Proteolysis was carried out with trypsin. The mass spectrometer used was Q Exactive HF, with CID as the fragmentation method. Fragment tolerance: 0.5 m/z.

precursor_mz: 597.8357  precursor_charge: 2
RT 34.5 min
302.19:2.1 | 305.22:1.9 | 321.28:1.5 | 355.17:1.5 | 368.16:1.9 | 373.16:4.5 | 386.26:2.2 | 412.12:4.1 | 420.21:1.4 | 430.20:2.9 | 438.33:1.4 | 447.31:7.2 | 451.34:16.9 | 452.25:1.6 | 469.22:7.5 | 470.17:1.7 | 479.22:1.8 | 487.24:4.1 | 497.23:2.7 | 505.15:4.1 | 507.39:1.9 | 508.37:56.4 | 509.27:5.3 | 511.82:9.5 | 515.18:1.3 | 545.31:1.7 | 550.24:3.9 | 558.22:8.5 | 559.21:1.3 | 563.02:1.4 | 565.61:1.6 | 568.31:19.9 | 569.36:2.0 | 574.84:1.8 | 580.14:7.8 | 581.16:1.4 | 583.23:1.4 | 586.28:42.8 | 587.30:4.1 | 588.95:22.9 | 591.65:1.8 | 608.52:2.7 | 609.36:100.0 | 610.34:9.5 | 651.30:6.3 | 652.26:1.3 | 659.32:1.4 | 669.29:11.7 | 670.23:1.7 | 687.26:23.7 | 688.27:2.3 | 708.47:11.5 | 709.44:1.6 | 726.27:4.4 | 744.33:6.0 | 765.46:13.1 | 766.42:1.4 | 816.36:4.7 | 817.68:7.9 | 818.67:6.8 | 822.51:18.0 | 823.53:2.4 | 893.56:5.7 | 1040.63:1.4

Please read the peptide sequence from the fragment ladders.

Precursor at m/z 597.8357 and 2+, hence neutral mass 1193.657 Da.

Stepping through the y ions from the C-terminus, beginning from water plus a proton (19.018):
y1 451.34: +432.32 = K(+304.21)
y2 508.37: +57.03 = G
y3 609.36: +100.99 = T
y4 708.47: +99.11 = V
y5 765.46: +56.99 = G
y6 822.51: +57.05 = G
y7 893.56: +71.05 = A
Taking the last y ion from MH+ leaves 301.10 = a mass that would fit D + W

In the b series, reading runs from the N-terminus and begins at a proton (1.007):
b? 302.19: +301.18 = a mass that would fit D + W
b? 373.16: +70.97 = A
b? 430.20: +57.04 = G
b? 487.24: +57.04 = G
b? 586.28: +99.04 = V
b? 687.26: +100.98 = T
b? 744.33: +57.07 = G
Gap between the last b ion and the whole peptide (MH+, less water): 432.32 = K(+304.21)

From these steps alone: {301.18}AGGVTGK[TMTpro].

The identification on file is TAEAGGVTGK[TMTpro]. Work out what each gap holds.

301.18 = TAE (calculated 301.127)
The peptide's calculated mass is 1193.658 Da.

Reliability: high
Peak identities:
ion	m/z
y_1	451.34
y_2	508.37
y_3	609.36
y_4	708.47
y_5	765.46
y_6	822.51
y_7	893.56
y_7^2	447.31
y_8^2	511.82
b_3	302.19
b_4	373.16
b_5	430.20
b_6	487.24
b_7	586.28
b_8	687.26
b_9	744.33
b_5-H2O	412.12
b_6-H2O	469.22
b_7-H2O	568.31
b_8-H2O	669.29
b_9-H2O	726.27
a_7	558.22
p-H2O^2	588.95
y_1+i	452.25
b_6-H2O+i	470.17
y_2+i	509.27
b_7-H2O+i	569.36
b_7+i	587.30
y_3+i	610.34
b_8-H2O+i	670.23
b_8+i	688.27
y_4+i	709.44
y_5+i	766.42
y_6+i	823.53